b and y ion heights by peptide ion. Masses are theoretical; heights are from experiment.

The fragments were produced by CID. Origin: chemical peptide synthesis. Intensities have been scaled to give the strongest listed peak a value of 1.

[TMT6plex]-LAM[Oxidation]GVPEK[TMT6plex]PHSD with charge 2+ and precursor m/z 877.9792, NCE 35
343.254=0.100 [b1]
358.136=0.010 [y3]
414.291=0.130 [b2]
455.188=0.140 [y4]
519.775=0.020 [y7++]
561.327=0.050 [b3]
618.348=0.240 [b4]
650.889=0.260 [b8++]
699.415=0.030 [b9++]
717.417=0.490 [b5]
767.944=0.300 [b10++]
811.460=0.250 [b11++]
812.446=0.210 [y5]
814.469=0.020 [b6]
941.489=0.010 [y6]
943.512=0.130 [b7]
1038.542=1.000 [y7]
1137.610=0.040 [y8]
1194.632=0.120 [y9]
1300.770=0.160 [b8]
1341.667=0.040 [y10]
1412.704=0.060 [y11]
1534.882=0.020 [b10]

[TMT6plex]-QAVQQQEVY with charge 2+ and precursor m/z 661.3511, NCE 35
281.150=0.286 [y2]
358.229=0.286 [b1]
429.266=0.143 [b2]
528.334=1.000 [b3]
538.251=0.286 [y4]
784.451=0.714 [b5]
794.368=0.571 [y6]
912.510=0.429 [b6]
1041.553=1.000 [b7]

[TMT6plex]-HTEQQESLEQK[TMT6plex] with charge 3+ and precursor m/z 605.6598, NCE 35
252.671=0.020 [y2++]
317.192=0.010 [y3++]
363.193=0.020 [b4++]
367.229=0.030 [b1]
373.734=0.030 [y4++]
376.276=0.490 [y1]
417.250=0.030 [y5++]
427.222=0.140 [b5++]
468.277=0.040 [b2]
481.771=0.050 [y6++]
491.743=0.520 [b6++]
504.334=0.570 [y2]
535.259=0.420 [b7++]
545.801=0.070 [y7++]
591.801=0.300 [b8++]
597.319=0.260 [b3]
633.377=0.540 [y3]
656.323=1.000 [b9++]
674.351=0.010 [y9++]
720.352=0.470 [b10++]
724.875=0.020 [y10++]
725.378=0.080 [b4]
746.461=0.120 [y4]
833.493=0.150 [y5]
853.437=0.050 [b5]
962.536=0.060 [y6]
982.479=0.080 [b6]
1069.511=0.030 [b7]
1182.595=0.020 [b8]

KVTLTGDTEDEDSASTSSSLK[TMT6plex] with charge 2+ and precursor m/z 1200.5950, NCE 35
376.276=0.160 [y1]
489.360=0.070 [y2]
530.761=0.070 [b10++]
543.350=0.150 [b5]
576.392=0.100 [y3]
600.372=0.050 [b6]
663.424=0.130 [y4]
696.312=0.020 [b13++]
715.398=0.010 [b7]
728.354=0.010 [y12++]
731.831=0.010 [b14++]
750.456=0.170 [y5]
775.347=0.010 [b15++]
816.446=0.720 [b8]
843.399=0.020 [y14++]
851.504=0.160 [y6]
869.387=0.030 [b17++]
900.913=0.090 [y15++]
912.903=0.020 [b18++]
938.536=0.260 [y7]
945.489=0.270 [b9]
956.419=0.020 [b19++]
1009.573=0.140 [y8]
1012.961=0.050 [b20++]
1036.490=0.040 [y18++]
1060.516=0.700 [b10]
1087.013=0.040 [y19++]
1096.605=1.000 [y9]
1136.547=0.140 [y20++]
1189.558=0.070 [b11]
1211.632=0.130 [y10]
1304.585=0.810 [b12]
1340.674=0.460 [y11]
1391.617=0.070 [b13]
1455.701=0.150 [y12]
1462.654=0.100 [b14]
1549.686=0.080 [b15]
1584.744=0.310 [y13]
1650.734=0.020 [b16]
1737.766=0.030 [b17]
1824.798=0.030 [b18]
1857.840=0.110 [y16]
1911.830=0.030 [b19]

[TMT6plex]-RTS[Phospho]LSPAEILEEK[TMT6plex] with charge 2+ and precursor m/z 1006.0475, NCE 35
376.276=0.370 [y1]
386.271=0.110 [b1]
487.319=0.100 [b2]
505.318=0.230 [y2]
530.808=0.020 [y7++]
576.287=0.050 [b8++]
579.334=0.030 [y8++]
622.850=0.020 [y9++]
632.829=0.040 [b9++]
634.361=0.100 [y3]
679.392=0.010 [y10++]
689.371=0.040 [b10++]
747.445=0.200 [y4]
753.892=0.030 [b11++]
767.401=0.070 [b4]
813.415=0.050 [y12++]
818.413=0.400 [b12++]
854.433=0.130 [b5]
860.529=0.390 [y5]
951.486=0.170 [b6]
989.572=0.160 [y6]
1022.523=0.040 [b7]
1060.609=0.070 [y7]
1151.566=0.160 [b8]
1157.661=1.000 [y8]
1244.694=0.640 [y9]
1264.650=0.080 [b9]
1357.778=0.250 [y10]
1377.734=0.080 [b10]
1506.777=0.140 [b11]
1524.776=0.040 [y11]
1625.824=0.050 [y12]
1635.819=0.130 [b12]

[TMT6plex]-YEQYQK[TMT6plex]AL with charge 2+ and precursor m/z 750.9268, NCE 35
393.234=0.130 [b1]
522.276=0.270 [b2]
560.397=0.130 [y3]
650.335=1.000 [b3]
685.379=0.820 [b7++]
688.456=0.110 [y4]
813.398=0.110 [b4]
851.519=0.160 [y5]
941.457=0.140 [b5]
979.577=0.210 [y6]
1108.620=0.190 [y7]

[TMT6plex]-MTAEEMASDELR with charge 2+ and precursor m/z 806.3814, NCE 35
288.203=0.540 [y2]
345.674=0.430 [y6++]
361.211=0.250 [b1]
411.195=0.020 [y7++]
417.246=0.570 [y3]
462.258=0.180 [b2]
532.273=0.090 [y4]
533.295=0.170 [b3]
540.237=0.040 [y9++]
575.756=0.030 [y10++]
619.305=0.140 [y5]
626.280=0.020 [y11++]
662.338=0.400 [b4]
690.342=0.380 [y6]
791.381=0.660 [b5]
821.382=0.360 [y7]
922.421=0.710 [b6]
950.425=0.380 [y8]
993.458=0.360 [b7]
1079.467=0.220 [y9]
1080.490=0.220 [b8]
1150.505=0.280 [y10]
1195.517=1.000 [b9]
1251.552=0.530 [y11]
1324.560=0.720 [b10]
1437.644=0.220 [b11]

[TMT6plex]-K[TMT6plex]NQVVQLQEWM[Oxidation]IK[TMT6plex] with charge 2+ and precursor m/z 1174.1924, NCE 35
376.276=0.464 [y1]
489.360=0.375 [y2]
578.366=0.089 [b6++]
587.428=0.357 [b1]
634.908=0.071 [b7++]
636.395=0.125 [y3]
698.937=0.143 [b8++]
701.471=0.250 [b2]
759.931=0.179 [y10++]
763.459=0.322 [b9++]
822.474=0.322 [y4]
823.961=0.125 [y11++]
829.530=0.482 [b3]
856.498=0.268 [b10++]
928.598=0.786 [b4]
930.016=0.428 [b11++]
951.517=0.179 [y5]
986.558=0.179 [b12++]
1027.666=1.000 [b5]
1079.576=0.250 [y6]
1155.725=0.625 [b6]
1192.660=0.107 [y7]
1268.809=0.554 [b7]
1320.718=0.268 [y8]
1396.868=0.482 [b8]
1419.787=0.268 [y9]
1518.855=0.107 [y10]
1525.910=0.839 [b9]
1646.914=0.054 [y11]
1711.990=0.428 [b10]
1760.957=0.161 [y12]
1859.025=0.125 [b11]
1972.109=0.232 [b12]

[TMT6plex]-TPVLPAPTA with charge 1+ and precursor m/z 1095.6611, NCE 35
331.218=0.070 [b1]
456.245=0.180 [y5]
527.339=0.290 [b3]
569.329=0.060 [y6]
640.423=1.000 [b4]
737.476=0.060 [b5]
765.451=0.340 [y8]
808.513=0.590 [b6]
1006.613=0.110 [b8]

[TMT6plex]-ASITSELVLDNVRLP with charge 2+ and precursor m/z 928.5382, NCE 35
301.207=0.040 [b1]
385.256=0.010 [y3]
388.239=0.050 [b2]
484.324=0.030 [y4]
501.323=0.090 [b3]
519.819=0.010 [y9++]
584.340=0.030 [y10++]
598.367=0.330 [y5]
602.371=0.030 [b4]
678.380=0.040 [y12++]
713.394=0.060 [y6]
734.922=0.020 [y13++]
778.438=0.040 [y14++]
814.464=0.500 [b13++]
818.446=0.190 [b6]
826.478=0.110 [y7]
871.006=1.000 [b14++]
931.530=0.050 [b7]
1030.598=0.140 [b8]
1038.631=0.070 [y9]
1143.682=0.050 [b9]
1167.673=0.030 [y10]
1254.705=0.030 [y11]
1258.709=0.330 [b10]
1355.753=0.120 [y12]
1372.752=0.030 [b11]
1468.837=0.010 [y13]
1471.821=0.020 [b12]
1555.869=0.050 [y14]
1627.922=0.030 [b13]

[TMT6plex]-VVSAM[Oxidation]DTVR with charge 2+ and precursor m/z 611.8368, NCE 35
175.119=0.050 [y1]
274.187=0.050 [y2]
329.239=0.350 [b1]
375.235=1.000 [y3]
428.307=0.210 [b2]
447.721=0.020 [y8++]
490.262=0.070 [y4]
515.339=0.110 [b3]
586.376=0.130 [b4]
708.334=0.040 [y6]
733.412=0.080 [b5]
795.367=0.140 [y7]
848.439=0.480 [b6]
894.435=0.290 [y8]
949.486=0.070 [b7]
1048.555=0.080 [b8]